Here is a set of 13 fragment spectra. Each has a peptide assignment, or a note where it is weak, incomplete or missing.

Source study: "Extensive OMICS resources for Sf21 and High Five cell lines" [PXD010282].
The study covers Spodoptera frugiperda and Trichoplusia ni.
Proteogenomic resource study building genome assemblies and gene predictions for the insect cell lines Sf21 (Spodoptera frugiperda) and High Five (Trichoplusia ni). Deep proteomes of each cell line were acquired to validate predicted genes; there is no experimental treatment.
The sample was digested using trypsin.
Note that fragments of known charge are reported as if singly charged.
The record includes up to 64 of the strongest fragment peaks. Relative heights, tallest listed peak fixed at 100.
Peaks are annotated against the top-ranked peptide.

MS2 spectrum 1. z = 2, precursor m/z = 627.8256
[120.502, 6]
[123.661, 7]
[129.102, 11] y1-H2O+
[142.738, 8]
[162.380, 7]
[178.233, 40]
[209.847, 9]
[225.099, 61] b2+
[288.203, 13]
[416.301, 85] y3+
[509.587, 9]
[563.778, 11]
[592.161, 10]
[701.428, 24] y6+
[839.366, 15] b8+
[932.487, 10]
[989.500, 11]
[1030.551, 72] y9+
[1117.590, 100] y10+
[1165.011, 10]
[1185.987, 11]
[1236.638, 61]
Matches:
  HSVDDGLDLRK (fairly confident)
Elemental formula: C52H87N17O19
Theoretical neutral mass: 1253.6364 Da

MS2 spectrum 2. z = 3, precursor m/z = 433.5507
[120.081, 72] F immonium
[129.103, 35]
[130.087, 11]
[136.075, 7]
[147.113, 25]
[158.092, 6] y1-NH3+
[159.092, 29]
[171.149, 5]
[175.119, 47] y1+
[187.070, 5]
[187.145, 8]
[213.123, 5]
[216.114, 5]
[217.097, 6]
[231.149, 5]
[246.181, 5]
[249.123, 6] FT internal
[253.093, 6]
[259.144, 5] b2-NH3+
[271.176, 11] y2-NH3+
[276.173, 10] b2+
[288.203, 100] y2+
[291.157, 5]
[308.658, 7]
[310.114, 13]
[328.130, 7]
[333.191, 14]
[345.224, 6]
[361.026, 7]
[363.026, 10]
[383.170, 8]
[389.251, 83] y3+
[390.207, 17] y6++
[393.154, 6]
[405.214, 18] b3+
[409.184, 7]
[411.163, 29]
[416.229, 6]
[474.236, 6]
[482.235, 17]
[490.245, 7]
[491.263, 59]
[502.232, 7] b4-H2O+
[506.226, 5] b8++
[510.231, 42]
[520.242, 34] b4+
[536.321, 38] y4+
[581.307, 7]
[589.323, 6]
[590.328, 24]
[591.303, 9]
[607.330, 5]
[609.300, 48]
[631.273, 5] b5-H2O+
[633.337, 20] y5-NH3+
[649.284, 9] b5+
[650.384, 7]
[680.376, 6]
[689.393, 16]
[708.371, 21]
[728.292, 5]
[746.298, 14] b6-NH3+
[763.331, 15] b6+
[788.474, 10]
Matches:
  KFEDENFTLR (confident)
Elemental formula: C58H87N15O19
Theoretical neutral mass: 1297.6303 Da

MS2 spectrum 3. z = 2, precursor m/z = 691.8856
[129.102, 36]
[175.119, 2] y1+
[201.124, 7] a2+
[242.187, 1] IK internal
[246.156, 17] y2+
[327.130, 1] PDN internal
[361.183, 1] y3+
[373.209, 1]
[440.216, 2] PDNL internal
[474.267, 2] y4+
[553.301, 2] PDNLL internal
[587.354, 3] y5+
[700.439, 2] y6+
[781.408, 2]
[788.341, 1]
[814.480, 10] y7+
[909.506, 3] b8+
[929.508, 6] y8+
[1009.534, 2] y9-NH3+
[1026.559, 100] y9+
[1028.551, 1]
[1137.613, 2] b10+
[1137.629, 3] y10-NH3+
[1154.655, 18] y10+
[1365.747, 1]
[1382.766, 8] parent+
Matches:
  DIKPDNLLLDAR (confident)
Elemental formula: C60H103N17O20
Theoretical neutral mass: 1381.7565 Da

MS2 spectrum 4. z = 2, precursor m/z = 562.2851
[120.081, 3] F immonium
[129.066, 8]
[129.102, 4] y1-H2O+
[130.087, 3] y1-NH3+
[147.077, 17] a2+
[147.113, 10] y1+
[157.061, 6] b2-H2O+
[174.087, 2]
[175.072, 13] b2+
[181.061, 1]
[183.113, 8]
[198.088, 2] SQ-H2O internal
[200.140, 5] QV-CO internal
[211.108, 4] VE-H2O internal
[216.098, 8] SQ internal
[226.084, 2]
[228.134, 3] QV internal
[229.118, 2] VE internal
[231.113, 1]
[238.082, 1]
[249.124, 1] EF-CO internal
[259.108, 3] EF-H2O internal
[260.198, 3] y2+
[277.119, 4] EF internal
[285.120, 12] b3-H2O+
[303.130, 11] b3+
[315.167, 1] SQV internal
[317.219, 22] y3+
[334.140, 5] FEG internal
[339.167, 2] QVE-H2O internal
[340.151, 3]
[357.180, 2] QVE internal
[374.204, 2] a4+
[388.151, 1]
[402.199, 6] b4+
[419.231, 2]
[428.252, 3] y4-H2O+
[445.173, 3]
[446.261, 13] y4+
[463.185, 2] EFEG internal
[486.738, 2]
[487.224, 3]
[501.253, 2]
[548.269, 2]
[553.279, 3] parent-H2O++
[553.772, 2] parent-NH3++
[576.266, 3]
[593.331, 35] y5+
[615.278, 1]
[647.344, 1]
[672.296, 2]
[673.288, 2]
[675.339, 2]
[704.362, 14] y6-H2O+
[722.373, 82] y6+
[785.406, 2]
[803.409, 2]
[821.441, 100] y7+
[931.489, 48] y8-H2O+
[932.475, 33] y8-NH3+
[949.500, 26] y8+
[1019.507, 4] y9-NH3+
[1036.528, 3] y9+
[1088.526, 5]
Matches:
  SSQVEFEGLK (confident)
Elemental formula: C49H78N12O18
Theoretical neutral mass: 1122.5557 Da

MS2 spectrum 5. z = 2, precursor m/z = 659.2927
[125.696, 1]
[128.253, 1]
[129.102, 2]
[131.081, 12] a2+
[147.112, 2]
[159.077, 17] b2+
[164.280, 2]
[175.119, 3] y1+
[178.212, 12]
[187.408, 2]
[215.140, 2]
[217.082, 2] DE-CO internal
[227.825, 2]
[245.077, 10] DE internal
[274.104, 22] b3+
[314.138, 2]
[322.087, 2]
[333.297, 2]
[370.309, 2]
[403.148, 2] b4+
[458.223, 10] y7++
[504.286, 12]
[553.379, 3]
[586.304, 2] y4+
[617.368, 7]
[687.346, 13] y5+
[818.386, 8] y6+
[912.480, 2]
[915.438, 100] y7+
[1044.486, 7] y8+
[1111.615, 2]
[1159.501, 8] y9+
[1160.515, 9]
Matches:
  SADEPMTTFYR (confident)
Elemental formula: C57H84N14O20S
Theoretical neutral mass: 1316.5707 Da

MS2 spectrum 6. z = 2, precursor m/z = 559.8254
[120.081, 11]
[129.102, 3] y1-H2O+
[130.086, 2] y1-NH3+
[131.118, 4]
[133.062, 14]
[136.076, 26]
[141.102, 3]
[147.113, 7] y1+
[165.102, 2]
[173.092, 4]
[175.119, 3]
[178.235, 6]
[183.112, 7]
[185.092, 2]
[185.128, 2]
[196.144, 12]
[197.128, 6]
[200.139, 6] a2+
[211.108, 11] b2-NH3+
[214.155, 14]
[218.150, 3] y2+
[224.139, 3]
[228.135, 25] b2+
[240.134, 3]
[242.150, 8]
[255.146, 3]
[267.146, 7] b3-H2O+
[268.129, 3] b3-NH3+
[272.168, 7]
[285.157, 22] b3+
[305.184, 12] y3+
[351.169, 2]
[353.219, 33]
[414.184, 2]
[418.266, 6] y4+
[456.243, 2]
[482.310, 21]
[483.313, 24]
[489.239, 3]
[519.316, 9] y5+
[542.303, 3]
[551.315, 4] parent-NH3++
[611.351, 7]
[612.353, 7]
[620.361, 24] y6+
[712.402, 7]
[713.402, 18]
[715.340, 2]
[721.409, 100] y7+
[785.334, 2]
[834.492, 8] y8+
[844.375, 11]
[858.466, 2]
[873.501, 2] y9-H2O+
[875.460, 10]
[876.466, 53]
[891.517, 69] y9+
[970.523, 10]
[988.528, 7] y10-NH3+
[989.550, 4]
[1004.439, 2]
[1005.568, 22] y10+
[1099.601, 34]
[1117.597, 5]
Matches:
  LNGLTTTLSAK (confident)
Elemental formula: C48H87N13O17
Theoretical neutral mass: 1117.6343 Da

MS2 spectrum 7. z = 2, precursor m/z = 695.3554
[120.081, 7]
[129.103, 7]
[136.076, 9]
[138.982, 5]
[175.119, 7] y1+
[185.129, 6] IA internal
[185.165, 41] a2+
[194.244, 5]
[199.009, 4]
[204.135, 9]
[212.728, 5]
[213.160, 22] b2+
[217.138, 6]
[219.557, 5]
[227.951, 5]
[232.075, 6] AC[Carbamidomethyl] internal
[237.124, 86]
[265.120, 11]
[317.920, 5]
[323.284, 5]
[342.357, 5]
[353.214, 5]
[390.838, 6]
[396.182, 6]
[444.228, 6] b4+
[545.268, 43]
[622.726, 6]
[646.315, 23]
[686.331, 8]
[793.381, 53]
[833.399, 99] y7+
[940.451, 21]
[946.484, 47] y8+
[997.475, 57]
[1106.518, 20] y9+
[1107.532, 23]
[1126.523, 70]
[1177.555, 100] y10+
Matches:
  VIAC[Carbamidomethyl]IGETLEER (fairly confident)
Elemental formula: C58H100N16O21S
Theoretical neutral mass: 1388.6970 Da

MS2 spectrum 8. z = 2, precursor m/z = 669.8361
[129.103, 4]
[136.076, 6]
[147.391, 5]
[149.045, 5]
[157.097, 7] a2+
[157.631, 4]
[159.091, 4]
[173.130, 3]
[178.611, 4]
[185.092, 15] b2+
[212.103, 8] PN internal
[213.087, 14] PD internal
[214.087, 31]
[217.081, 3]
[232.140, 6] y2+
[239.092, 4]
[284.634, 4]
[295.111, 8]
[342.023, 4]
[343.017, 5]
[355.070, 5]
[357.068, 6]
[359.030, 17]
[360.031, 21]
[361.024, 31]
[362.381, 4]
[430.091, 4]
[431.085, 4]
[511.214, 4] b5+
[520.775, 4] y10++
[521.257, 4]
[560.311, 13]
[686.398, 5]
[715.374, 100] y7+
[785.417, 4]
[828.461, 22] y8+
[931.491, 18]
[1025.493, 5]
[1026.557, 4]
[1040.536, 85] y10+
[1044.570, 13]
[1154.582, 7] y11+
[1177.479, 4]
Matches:
  SPNPDIPALSDGR (fairly confident)
Elemental formula: C56H91N17O21
Theoretical neutral mass: 1337.6575 Da

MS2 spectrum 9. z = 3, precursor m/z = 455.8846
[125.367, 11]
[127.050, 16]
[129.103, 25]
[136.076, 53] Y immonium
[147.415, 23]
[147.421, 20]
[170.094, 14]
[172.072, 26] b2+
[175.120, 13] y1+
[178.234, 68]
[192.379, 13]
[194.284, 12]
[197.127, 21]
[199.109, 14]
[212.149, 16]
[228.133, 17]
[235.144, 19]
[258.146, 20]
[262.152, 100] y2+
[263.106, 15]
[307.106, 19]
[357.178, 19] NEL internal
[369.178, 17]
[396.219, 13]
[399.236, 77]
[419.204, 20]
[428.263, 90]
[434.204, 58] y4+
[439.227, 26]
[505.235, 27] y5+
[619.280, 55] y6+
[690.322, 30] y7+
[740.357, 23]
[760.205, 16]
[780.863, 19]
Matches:
  GNELYVANAGDSR (confident)
Elemental formula: C56H88N18O22
Theoretical neutral mass: 1364.6321 Da

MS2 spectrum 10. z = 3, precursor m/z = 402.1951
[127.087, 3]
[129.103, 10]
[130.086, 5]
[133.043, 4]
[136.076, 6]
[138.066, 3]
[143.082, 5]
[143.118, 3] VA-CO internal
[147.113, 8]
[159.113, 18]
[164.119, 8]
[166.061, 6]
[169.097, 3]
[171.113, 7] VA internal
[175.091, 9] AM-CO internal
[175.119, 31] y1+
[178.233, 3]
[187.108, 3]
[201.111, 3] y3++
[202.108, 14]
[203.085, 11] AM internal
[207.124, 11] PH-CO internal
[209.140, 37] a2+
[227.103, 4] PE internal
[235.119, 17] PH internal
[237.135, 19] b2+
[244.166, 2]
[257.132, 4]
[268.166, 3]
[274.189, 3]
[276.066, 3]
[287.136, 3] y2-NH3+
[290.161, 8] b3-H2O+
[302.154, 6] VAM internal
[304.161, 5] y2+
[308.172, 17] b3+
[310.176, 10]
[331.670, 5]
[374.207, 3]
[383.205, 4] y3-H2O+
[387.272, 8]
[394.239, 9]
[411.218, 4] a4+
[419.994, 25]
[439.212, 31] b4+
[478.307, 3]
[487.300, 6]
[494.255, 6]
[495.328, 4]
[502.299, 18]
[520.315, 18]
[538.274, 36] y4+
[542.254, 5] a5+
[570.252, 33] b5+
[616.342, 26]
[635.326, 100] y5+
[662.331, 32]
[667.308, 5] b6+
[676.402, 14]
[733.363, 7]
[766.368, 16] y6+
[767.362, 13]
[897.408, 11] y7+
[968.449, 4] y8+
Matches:
  HVAMMPHPER (confident)
Elemental formula: C51H81N17O13S2
Theoretical neutral mass: 1203.5641 Da

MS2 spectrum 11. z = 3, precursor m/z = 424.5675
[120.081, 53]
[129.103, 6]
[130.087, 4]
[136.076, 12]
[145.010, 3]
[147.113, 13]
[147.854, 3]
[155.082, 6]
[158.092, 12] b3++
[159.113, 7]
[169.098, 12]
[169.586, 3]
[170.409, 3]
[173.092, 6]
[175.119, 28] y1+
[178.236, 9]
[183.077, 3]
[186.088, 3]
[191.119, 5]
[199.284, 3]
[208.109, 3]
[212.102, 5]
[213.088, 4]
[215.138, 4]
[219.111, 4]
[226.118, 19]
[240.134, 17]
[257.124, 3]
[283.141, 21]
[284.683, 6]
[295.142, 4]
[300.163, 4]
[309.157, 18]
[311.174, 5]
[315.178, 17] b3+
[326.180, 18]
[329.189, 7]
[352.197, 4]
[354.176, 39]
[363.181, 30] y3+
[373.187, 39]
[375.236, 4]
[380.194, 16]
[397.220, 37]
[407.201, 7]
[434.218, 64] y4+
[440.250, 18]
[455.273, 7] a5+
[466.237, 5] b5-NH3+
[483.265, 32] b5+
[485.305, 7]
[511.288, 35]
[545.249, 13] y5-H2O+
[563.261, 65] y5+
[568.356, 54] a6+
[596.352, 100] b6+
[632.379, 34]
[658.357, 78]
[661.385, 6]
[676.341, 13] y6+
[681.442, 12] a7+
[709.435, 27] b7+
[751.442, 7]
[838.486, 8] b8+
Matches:
  SARPALLEAGMR (confident)
Elemental formula: C53H94N18O16S
Theoretical neutral mass: 1270.6816 Da

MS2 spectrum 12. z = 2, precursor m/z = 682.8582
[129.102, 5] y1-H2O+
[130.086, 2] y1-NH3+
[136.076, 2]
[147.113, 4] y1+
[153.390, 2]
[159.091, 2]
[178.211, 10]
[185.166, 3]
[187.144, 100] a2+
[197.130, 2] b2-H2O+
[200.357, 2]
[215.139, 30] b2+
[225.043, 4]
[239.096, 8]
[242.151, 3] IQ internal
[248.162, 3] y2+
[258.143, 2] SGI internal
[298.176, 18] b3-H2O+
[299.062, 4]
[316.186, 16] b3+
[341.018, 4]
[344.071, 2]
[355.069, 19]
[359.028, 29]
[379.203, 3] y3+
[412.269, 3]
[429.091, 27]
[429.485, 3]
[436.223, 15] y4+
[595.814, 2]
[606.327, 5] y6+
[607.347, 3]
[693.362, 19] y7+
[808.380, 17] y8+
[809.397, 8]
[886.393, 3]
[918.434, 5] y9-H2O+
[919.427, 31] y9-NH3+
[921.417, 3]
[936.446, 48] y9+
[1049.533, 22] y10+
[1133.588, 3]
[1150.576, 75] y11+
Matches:
  TITIQDSGIGMTK (confident)
Elemental formula: C57H101N15O21S
Theoretical neutral mass: 1363.7017 Da

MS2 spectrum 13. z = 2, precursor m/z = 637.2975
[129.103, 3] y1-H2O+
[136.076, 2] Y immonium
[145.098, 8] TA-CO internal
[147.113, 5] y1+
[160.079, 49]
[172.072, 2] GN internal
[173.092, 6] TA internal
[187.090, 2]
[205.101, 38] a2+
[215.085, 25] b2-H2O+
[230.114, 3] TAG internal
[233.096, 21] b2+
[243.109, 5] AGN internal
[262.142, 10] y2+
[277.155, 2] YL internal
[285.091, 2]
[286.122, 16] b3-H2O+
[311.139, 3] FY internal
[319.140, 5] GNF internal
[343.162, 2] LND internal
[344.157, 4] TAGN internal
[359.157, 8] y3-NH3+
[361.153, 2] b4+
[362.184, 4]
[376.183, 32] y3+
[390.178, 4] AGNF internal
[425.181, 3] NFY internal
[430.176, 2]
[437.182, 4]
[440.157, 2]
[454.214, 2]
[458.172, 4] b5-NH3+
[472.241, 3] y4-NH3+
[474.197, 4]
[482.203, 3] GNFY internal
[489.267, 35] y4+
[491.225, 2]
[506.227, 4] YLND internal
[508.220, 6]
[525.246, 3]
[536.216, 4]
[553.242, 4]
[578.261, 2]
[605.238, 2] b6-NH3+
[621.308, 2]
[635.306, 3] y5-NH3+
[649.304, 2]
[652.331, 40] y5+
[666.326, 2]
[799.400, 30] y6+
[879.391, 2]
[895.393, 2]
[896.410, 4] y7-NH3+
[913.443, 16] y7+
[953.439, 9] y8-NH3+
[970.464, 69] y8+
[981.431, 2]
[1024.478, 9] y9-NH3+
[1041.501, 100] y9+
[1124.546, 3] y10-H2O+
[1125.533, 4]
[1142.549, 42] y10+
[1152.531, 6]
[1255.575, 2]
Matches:
  MTAGNFYLNDK (tentative)
  MTAGNFYINDK (tentative)
Mass alone cannot separate the I and L versions.